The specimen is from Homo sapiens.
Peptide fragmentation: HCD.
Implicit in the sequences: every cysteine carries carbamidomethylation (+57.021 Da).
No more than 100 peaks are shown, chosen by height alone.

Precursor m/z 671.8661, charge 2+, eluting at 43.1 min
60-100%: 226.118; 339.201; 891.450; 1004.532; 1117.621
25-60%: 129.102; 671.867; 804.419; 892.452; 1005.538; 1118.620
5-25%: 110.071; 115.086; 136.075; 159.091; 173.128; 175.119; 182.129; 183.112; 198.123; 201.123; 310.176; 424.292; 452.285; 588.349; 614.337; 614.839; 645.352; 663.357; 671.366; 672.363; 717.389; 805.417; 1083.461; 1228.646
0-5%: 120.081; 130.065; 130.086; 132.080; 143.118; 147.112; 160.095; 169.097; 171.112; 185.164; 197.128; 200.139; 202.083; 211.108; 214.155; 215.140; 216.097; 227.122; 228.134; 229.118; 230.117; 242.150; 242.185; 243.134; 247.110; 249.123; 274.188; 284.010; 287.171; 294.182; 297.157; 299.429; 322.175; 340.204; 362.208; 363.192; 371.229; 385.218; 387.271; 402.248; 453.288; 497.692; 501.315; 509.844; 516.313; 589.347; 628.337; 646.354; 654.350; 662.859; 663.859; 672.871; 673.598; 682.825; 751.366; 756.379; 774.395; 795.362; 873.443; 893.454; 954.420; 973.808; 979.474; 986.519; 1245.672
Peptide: PQLLSSESVNLR
Estimated confidence: 99%
Not ruled out: none
PTMs: none; Chemical formula: C57H99N17O20; Precursor error: -5.6 ppm; Bond coverage: 10 of 11; From protein: Interferon-related developmental regulator 2 (IFRD2, Q12894); Organism: Homo sapiens; Neutral mass: 1341.718 Da; Residues whose order the peaks leave open: N10-L11
Labelled peaks:
y_1	175.119
y_3	402.248
y_4	501.315
y_5	588.349
y_6	717.389
y_7	804.419
y_8	891.450
y_9	1004.532
y_10	1117.621
y_11	1245.672
b_2	226.118
b_3	339.201
b_4	452.285
y_3-NH3	385.218
y_8-H2O	873.443
y_9-H2O	986.519
y_11-NH3	1228.646
y_11-H2O++	614.337
b_3-NH3	322.175
a_2	198.123
a_4	424.292
p-H2O++	662.859
p-NH3++	663.357
p++	671.867
internal LS-CO	173.128
internal LS-H2O	183.112
internal NL-CO	200.139
internal LS	201.123
internal QL-CO	214.155
internal NL	228.134
internal QL	242.150
b_2 13C	227.122
b_3 13C	340.204
b_4 13C	453.288
y_11-H2O++ 13C	614.839
p-NH3++ 13C	663.859
p++ 13C	672.363
y_7 13C	805.417
y_8 13C	892.452
y_8 13C2	893.454
y_9 13C	1005.538
y_10 13C	1118.620